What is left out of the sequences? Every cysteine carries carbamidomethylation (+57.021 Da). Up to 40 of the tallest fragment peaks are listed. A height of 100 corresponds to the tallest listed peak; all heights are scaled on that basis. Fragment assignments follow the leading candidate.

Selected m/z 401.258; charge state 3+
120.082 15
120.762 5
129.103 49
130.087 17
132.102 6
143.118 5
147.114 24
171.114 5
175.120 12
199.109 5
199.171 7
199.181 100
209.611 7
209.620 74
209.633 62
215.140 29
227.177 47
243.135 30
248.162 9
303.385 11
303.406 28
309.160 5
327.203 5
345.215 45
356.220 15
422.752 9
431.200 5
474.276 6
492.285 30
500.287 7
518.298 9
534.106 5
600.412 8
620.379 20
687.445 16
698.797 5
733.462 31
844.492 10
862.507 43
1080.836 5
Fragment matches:
* 147.114 = y1 +K
* 248.162 = y2 +T
* 345.215 = y3 +P
* 492.285 = y4 +F
* 620.379 = y5 +K
* 733.462 = y6 +I
* 862.507 = y7 +E
* 227.177 = b2 +IL
* 129.103 = y1-H2O
* 130.087 = y1-NH3
* 327.203 = y3-H2O
* 474.276 = y4-H2O
* 844.492 = y7-H2O
* 422.752 = y7-H2O²⁺
* 199.181 = a2
* 171.114 = int. PT-CO
* 199.109 = int. PT
* 215.140 = int. LE-CO
* 243.135 = int. LE
* 356.220 = int. LLE
* 518.298 = int. EIKF
* 120.082 = immonium F
Proposed peptide: ILLEIKFPTK (99%)
Modified residues: none
Chemical formula: C59H100N12O14
Share of listed intensity explained: 67%
Bonds covered: 8 of 9
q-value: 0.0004
Neutral mass: 1200.752 Da
Residues the ladder does not order: none

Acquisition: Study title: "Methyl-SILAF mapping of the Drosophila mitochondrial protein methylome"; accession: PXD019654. The sample comes from Drosophila melanogaster. The proteins were cleaved with trypsin. Frag. method: HCD.